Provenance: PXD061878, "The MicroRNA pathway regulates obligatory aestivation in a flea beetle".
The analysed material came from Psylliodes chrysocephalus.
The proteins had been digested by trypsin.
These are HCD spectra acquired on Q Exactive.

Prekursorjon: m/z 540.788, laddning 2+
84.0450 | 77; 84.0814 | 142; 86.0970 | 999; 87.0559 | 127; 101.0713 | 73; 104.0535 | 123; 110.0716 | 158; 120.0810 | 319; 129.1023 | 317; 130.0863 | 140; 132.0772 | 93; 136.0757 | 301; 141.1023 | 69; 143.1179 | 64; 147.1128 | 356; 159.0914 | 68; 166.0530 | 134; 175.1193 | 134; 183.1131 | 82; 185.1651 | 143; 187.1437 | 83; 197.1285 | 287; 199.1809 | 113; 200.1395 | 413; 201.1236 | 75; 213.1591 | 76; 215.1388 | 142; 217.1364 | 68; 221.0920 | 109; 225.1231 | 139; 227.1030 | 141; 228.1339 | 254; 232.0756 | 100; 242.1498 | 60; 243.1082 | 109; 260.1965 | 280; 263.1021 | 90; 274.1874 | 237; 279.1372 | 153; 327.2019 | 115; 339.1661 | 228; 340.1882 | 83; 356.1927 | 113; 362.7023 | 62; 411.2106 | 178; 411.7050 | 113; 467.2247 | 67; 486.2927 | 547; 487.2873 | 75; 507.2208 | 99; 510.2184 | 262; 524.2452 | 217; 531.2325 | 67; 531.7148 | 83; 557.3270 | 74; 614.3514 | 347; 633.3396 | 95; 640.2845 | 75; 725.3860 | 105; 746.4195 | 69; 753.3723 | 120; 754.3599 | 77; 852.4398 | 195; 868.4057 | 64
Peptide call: (-17.03)-QLNQGAPEIK
Reliability: high
Could also be: -
Modifications: cyclisation to pyroglutamate on the N-terminus
Elemental formula: C47H77N13O16
Theoretical neutral mass: 1079.5611 Da
From protein: Ig-like domain-containing protein (PSYICH_LOCUS13317, A0A9P0D3B4)
Measured neutral mass: 1079.561 Da
Labelled peaks:
84.05	a1+
84.08	immonium K-NH3
86.10	immonium L/I
87.06	immonium N
101.07	immonium Q
129.10	y1-H2O+
130.09	y1-NH3+
147.11	y1+
197.13	a2+
225.12	b2+
260.20	y2+
339.17	b3+
340.19	internal-PEI
356.19	internal-LNQ
362.70	y7-H2O++
467.22	b4+
486.29	y4+
507.22	b5-NH3+
524.25	b5+
557.33	y5+
614.35	y6+
725.39	y7-NH3+